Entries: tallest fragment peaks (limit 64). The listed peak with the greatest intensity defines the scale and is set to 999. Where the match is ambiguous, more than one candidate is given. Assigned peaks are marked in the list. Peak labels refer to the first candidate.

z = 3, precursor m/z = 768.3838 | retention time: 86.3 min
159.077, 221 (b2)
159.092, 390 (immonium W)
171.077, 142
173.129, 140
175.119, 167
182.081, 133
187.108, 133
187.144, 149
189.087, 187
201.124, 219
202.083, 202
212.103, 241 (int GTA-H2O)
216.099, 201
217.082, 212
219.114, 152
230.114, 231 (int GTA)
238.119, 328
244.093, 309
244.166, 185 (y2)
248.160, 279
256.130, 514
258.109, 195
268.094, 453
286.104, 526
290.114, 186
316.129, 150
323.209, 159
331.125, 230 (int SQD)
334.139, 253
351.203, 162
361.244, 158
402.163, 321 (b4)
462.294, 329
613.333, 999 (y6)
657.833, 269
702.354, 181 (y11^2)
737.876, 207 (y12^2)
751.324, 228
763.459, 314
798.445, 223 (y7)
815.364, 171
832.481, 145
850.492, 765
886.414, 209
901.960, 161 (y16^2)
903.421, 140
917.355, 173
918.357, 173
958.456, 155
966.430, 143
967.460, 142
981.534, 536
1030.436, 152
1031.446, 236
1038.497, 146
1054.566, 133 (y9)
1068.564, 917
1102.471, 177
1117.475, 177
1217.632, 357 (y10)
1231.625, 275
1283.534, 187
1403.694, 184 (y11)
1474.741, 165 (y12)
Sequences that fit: {"ASQDVGTAVAWYQQK(cam)PGQSPK": "75%", "other": "25%"}
Precursor neutral mass: 2302.130 Da

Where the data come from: The digest was prepared with trypsin. Acquisition details: instrument Q Exactive HF, fragmentation HCD.